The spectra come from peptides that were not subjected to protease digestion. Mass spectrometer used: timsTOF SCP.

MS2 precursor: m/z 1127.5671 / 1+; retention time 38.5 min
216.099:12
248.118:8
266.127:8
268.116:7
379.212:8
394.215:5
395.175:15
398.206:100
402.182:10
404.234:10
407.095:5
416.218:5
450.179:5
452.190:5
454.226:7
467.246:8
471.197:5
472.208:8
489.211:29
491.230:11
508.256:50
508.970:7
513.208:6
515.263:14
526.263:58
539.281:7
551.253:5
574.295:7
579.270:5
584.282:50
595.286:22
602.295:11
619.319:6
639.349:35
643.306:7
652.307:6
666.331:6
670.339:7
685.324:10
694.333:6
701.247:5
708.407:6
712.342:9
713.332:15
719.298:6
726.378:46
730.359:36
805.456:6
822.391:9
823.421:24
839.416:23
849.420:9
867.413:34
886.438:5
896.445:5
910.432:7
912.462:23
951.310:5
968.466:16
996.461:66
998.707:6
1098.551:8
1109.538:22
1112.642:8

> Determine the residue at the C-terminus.
Leucine or isoleucine, symbol L/I.

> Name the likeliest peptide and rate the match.
SQWSLQHEI
Confidence: 0.99

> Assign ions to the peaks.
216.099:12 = b2
248.118:8 = ?
266.127:8 = internal-QH
268.116:7 = ?
379.212:8 = internal-LQH
394.215:5 = ?
395.175:15 = internal-QHE
398.206:100 = y3
402.182:10 = b3
404.234:10 = ?
407.095:5 = ?
416.218:5 = ?
450.179:5 = ?
452.190:5 = ?
454.226:7 = ?
467.246:8 = ?
471.197:5 = b4-H2O
472.208:8 = ?
489.211:29 = b4
491.230:11 = ?
508.256:50 = y4-H2O
508.970:7 = ?
513.208:6 = ?
515.263:14 = internal-QWSL
526.263:58 = y4
539.281:7 = ?
551.253:5 = ?
574.295:7 = a5
579.270:5 = ?
584.282:50 = b5-H2O
595.286:22 = ?
602.295:11 = b5
619.319:6 = ?
639.349:35 = y5
643.306:7 = ?
652.307:6 = ?
666.331:6 = ?
670.339:7 = ?
685.324:10 = ?
694.333:6 = ?
701.247:5 = ?
708.407:6 = ?
712.342:9 = b6-H2O
713.332:15 = b6-NH3
719.298:6 = ?
726.378:46 = y6
730.359:36 = b6
805.456:6 = ?
822.391:9 = ?
823.421:24 = ?
839.416:23 = a7
849.420:9 = ?
867.413:34 = b7
886.438:5 = ?
896.445:5 = ?
910.432:7 = ?
912.462:23 = y7
951.310:5 = ?
968.466:16 = a8
996.461:66 = b8
998.707:6 = ?
1098.551:8 = ?
1109.538:22 = prec-H2O
1112.642:8 = ?

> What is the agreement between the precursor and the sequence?
Calc. m/z 1127.5480, error +16.9 ppm.

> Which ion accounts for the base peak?
m/z 398.206, ion y3, the last 3 residues (HEI), charge 1+.

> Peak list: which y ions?
y3, y4, y5, y6 and y7.